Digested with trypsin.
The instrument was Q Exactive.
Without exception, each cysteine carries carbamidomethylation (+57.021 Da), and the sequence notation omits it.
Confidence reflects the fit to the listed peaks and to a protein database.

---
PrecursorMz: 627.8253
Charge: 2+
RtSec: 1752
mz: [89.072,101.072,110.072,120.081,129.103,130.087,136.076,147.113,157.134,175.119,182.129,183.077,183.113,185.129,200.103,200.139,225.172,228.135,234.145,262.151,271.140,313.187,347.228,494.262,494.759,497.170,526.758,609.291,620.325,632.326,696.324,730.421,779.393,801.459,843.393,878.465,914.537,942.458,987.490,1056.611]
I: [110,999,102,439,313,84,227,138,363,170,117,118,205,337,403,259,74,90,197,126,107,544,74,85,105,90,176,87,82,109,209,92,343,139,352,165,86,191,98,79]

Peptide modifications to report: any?
Yes (oxidation on M8).

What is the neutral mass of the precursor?
1253.636 Da, from (m/z − 1.00728) × 2.

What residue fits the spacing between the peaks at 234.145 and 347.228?
Delta = 113.083; match: leucine or isoleucine (L/I) (residue mass 113.084).

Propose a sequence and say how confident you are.
LAQVFSDM(ox)ISK - very high, 99%

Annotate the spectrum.
y1 = 147.113 | y2 = 234.145 | y3 = 347.228 | y4 = 494.262 | y5 = 609.291 | y6 = 696.324 | y7 = 843.393 | y8 = 942.458 | b2 = 185.129 | b3 = 313.187 | y1-H2O = 129.103 | y1-NH3 = 130.087 | y6-CH4SO = 632.326 | y7-CH4SO = 779.393 | y8-CH4SO = 878.465 | y9-H2O++ = 526.758 | a2 = 157.134 | int AQ = 200.103 | int QV-CO = 200.139 | int QV = 228.135 | int FSDM(ox) = 497.170 | immonium Q = 101.072 | immonium F = 120.081

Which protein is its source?
Transferrin receptor protein 1 (Tfrc, Q62351), residues 432 to 442.